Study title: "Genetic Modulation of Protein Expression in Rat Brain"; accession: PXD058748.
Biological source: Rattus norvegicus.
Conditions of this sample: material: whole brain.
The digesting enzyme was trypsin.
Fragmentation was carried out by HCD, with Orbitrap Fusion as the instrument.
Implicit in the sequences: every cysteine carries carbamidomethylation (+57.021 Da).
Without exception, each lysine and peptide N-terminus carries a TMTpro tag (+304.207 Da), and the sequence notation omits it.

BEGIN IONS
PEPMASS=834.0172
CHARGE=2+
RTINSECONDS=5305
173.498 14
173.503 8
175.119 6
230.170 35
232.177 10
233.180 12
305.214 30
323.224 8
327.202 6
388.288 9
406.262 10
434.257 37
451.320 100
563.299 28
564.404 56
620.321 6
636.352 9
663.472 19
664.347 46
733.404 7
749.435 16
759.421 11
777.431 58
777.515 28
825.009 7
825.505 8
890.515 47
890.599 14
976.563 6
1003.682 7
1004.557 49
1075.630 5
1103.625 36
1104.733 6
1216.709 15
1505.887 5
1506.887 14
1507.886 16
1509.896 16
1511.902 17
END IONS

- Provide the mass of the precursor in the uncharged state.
  1666.020 Da, found by subtracting 1.00728 from the m/z and multiplying the difference by 2.

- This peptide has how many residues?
  Number of residues: 9.

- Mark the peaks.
  451.320 y1, 777.431 b4, 564.404 y2, 1004.557 b6, 890.515 b5, 664.347 b3, 434.257 b1, 1103.625 b7, 305.214 intact tag, 563.299 b2, 777.515 y4, 663.472 y3, 749.435 a4, 1216.709 b8, 890.599 y5, 759.421 b4-H2O, 406.262 a1, 636.352 a3, 825.505 precursor-NH3++, 1003.682 y6, 825.009 precursor-H2O++, 327.202 internal LNV, 1104.733 y7, 976.563 a6, 1075.630 a7

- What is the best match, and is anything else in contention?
  #1 EETLLNVIK | 0.99

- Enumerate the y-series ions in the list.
  y1, y2, y3, y4, y5, y6 and y7.

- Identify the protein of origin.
  Inositol 1,4,5-trisphosphate-gated calcium channel ITPR1 (Itpr1, P29994), residues 2424 to 2432 (other genes whose proteins hold it: 1).